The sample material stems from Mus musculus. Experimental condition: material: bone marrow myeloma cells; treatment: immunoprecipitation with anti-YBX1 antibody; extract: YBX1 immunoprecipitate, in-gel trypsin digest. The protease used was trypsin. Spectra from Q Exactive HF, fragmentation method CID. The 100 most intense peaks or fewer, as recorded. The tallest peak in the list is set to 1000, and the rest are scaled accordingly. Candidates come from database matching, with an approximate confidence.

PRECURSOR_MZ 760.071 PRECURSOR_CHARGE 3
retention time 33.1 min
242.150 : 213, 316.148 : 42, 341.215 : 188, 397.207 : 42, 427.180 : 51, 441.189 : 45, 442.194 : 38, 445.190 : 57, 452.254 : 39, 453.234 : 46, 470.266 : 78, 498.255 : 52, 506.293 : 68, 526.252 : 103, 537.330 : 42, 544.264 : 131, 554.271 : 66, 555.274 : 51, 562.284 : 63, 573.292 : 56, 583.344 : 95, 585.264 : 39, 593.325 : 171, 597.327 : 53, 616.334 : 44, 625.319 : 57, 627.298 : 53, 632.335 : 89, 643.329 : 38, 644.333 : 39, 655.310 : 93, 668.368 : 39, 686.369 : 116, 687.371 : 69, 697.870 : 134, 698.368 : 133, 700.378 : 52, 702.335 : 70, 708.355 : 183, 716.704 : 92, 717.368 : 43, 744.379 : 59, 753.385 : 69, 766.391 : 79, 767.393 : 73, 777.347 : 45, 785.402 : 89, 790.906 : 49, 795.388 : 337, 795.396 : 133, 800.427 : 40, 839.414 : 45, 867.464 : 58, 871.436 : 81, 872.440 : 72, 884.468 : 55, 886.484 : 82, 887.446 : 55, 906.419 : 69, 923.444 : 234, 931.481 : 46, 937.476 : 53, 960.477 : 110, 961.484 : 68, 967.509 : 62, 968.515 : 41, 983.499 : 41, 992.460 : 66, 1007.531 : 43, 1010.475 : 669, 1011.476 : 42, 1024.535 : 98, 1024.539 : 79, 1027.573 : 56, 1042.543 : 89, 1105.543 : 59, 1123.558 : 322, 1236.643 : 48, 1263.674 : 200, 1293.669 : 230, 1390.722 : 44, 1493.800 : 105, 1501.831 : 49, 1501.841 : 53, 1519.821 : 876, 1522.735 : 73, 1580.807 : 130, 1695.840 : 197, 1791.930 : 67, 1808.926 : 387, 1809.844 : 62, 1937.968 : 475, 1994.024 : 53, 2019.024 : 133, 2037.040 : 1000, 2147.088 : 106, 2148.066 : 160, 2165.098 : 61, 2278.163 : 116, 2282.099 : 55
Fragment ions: 506.293 y(4) | 593.325 y(5) | 708.355 y(6) | 795.388 y(7) | 923.444 y(8) | 1010.475 y(9) | 1123.558 y(10) | 562.284 y(10)²⁺ | 1236.643 y(11) | 1293.669 y(12) | 1580.807 y(15) | 790.906 y(15)²⁺ | 1695.840 y(16) | 1808.926 y(17) | 1937.968 y(18) | 2037.040 y(19) | 2165.098 y(20) | 242.150 b(2) | 341.215 b(3) | 470.266 b(4) | 583.344 b(5) | 785.402 b(7) | 884.468 b(8) | 1042.543 b(10) | 906.419 y(8)-NH3 | 992.460 y(9)-H2O | 1105.543 y(10)-H2O | 839.414 y(16)-H2O²⁺ | 960.477 y(18)-H2O²⁺ | 2019.024 y(19)-H2O | 2147.088 y(20)-H2O | 2148.066 y(20)-NH3 | 452.254 b(4)-H2O | 453.234 b(4)-NH3 | 967.509 b(9)-H2O | 1024.535 b(10)-H2O | 316.148 internal-LDS | 445.190 internal-ELDS | 968.515 b(9)-H2O iso1 | 1011.476 y(9) iso1
Peptide: LQVELDSVTGLLSQSDSK[+57.0215]SSK
Probability: 65%
Other candidates: LQVELDSVTGLLSQSDSKSSK[+57.0215] (confidence 5%)
These differ only in where the modification sits.
Observed mass: 2277.191 Da